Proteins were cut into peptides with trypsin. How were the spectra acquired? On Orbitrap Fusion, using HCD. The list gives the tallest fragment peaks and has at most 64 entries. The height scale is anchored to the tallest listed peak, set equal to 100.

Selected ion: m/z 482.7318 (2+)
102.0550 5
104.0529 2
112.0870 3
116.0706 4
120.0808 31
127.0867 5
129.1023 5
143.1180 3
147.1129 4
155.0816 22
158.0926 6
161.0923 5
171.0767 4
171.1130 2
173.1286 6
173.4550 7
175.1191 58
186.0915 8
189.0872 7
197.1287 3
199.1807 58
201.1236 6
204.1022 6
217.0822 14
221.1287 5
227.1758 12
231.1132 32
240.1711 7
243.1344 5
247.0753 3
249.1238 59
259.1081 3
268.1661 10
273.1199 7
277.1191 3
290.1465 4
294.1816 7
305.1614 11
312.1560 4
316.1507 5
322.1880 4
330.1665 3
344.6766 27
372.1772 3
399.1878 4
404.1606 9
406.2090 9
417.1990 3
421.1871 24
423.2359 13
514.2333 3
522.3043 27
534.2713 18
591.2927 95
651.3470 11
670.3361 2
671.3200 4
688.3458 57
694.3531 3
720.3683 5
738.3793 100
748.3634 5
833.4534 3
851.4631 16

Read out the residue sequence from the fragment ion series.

Precursor m/z = 482.7318, charge = 2+, neutral mass = 963.449 Da.

The y-ion series, read from the C-terminus, with a start of 19.018 (water plus a proton):
y1 175.1191: +156.1013 = R
y2 290.1465: +115.0274 = D
y3 421.1871: +131.0406 = M
y4 534.2713: +113.0842 = L/I
y5 591.2927: +57.0214 = G
y6 688.3458: +97.0531 = P
Remainder from the last y ion to MH+: 276.11 = possibly E + F (order not shown)

Sequence with mass gaps: (276.11 Da)PGLMDR. Leu and Ile weigh the same, so both are written L.

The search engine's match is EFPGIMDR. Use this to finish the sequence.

EF weighs 276.111, for the gap of 276.11.
Total: 963.448 Da calculated, 963.449 Da from the precursor.

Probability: 99%
Peaks accounted for: a1 = 102.06 | imm M = 104.05 | imm R-NH3 = 112.09 | imm F = 120.08 | internal PG-CO = 127.09 | internal GI-CO = 143.12 | internal PG = 155.08 | y1-NH3 = 158.09 | internal GI = 171.11 | y1 = 175.12 | internal MD = 247.08 | a2 = 249.12 | b2-H2O = 259.11 | internal PGI = 268.17 | y2-NH3 = 273.12 | b2 = 277.12 | y2 = 290.15 | y6++ = 344.68 | y3-NH3 = 404.16 | y3 = 421.19 | internal PGIMD = 514.23 | y4 = 534.27 | y5 = 591.29 | y6-H2O = 670.34 | y6-NH3 = 671.32 | y6 = 688.35
Probably co-isolated: LLSEVTFR, charge 2, m/z 482.78; its peaks: b2 = 227.18 | y2 = 322.19 | y3 = 423.24 | y4 = 522.30 | y5 = 651.35 | y6 = 738.38 | y7 = 851.46